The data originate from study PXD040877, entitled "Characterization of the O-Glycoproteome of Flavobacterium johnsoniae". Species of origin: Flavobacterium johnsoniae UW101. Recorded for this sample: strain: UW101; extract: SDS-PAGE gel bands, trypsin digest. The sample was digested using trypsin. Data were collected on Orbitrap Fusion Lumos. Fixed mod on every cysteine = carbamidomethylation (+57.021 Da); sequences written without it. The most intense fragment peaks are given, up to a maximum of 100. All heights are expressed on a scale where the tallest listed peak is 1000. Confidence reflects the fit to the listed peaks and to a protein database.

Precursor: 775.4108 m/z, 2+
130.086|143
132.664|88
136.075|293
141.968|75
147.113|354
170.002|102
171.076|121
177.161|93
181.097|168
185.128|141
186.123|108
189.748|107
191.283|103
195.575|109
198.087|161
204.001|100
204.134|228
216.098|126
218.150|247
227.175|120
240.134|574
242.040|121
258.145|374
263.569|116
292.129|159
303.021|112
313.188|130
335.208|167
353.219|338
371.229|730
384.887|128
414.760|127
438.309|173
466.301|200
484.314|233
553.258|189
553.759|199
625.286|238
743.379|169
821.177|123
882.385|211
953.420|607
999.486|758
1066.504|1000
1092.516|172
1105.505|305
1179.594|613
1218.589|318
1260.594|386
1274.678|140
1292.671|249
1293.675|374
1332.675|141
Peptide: EKLILAQESFDEK
Assignment confidence: 0.99
PTMs: none
Theoretical neutral mass: 1548.8035 Da
Explained intensity: 53%
Taxon: Flavobacterium johnsoniae
Measured neutral mass: 1548.807 Da
Residues the ladder does not order: E1-K2, Q7-E8, S9-D11
Interpreted peaks: 130.086 -> y1-17; 147.113 -> y1; 185.128 -> int. LA; 227.175 -> int. LI; 240.134 -> b2-18; 258.145 -> b2; 313.188 -> int. LAQ; 353.219 -> b3-18; 371.229 -> b3; 466.301 -> b4-18; 484.314 -> b4; 625.286 -> y5; 882.385 -> y7; 953.420 -> y8; 1066.504 -> y9; 1179.594 -> y10; 1274.678 -> b11; 1292.671 -> y11; 1293.675 -> y11+i